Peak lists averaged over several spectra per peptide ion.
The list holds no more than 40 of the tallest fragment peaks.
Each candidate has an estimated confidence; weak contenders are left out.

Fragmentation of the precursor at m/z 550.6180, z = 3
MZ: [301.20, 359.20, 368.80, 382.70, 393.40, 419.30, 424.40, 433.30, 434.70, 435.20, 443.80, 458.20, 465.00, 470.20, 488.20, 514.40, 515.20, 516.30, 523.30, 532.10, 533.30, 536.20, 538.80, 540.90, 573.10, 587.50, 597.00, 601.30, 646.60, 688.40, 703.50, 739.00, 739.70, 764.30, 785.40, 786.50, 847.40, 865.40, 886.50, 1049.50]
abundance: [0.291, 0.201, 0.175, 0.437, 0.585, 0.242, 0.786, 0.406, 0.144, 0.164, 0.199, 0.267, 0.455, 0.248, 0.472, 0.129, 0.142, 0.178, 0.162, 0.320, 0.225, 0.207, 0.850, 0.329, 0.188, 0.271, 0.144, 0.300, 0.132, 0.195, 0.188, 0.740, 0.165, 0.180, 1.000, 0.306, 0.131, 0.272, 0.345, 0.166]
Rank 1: HGVGHIYTPTEVPSR
Certainty: 99%
Competing matches: n/a
Modified residues: none
Intensity explained: 64%
Cleavages seen: 8 of 14
Source protein: S-methyl-5'-thioadenosine phosphorylase (SPAC16C9.02c, Q09816)
Residues the ladder does not order: H1-H5, P13-R15
Matched peaks:
785.40 → y7
424.40 → b8-H2O++
393.40 → y7++
488.20 → b5
382.70 → b7++
433.30 → b8++
886.50 → y8
532.10 → b10++
786.50 → y7 iso1
601.30 → b6
301.20 → b6++
865.40 → b8
458.20 → y4
470.20 → b5-H2O
359.20 → y3
443.80 → y8++
688.40 → y6
764.30 → b7
516.30 → y9-H2O++
1049.50 → y9
523.30 → b10-H2O++
434.70 → y8-H2O++
597.00 → b11++
646.60 → b12++
847.40 → b8-H2O

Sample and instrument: organism=Schizosaccharomyces pombe. Frag. method: CID. Low-resolution MS/MS; allow 0.5 m/z on fragment masses.